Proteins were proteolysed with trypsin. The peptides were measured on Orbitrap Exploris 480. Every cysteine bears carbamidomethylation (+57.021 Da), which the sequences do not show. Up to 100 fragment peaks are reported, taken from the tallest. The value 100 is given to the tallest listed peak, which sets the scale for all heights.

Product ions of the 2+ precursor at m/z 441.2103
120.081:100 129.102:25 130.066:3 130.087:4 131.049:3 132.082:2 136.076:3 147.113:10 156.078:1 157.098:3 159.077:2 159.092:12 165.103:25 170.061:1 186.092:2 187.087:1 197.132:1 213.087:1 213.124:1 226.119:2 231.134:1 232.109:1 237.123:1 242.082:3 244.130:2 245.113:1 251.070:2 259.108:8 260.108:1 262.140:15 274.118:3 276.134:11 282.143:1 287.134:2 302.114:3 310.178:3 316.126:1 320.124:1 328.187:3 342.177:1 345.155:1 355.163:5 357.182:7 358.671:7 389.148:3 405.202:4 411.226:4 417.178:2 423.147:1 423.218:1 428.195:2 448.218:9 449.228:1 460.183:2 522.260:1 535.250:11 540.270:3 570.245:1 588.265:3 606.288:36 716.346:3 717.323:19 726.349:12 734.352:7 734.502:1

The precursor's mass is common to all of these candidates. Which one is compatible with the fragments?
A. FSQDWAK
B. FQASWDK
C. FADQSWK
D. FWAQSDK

Option B.

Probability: 0.99
Assignments: imm F 120.081, y5 606.288, y1-H2O 129.102, y6-NH3 717.323, y2 262.140, imm W 159.092, b2 276.134, y4 535.250, y1 147.113, y3 448.218, b2-NH3 259.108, y6-H2O++ 358.671, y6 734.352, y1-NH3 130.087, internal WD 302.114, internal SWD 389.148, internal SW 274.118, b4-NH3 417.178, internal ASWD 460.183, y2-H2O 244.130, internal AS 159.077, internal QAS 287.134, y2-NH3 245.113, internal ASW 345.155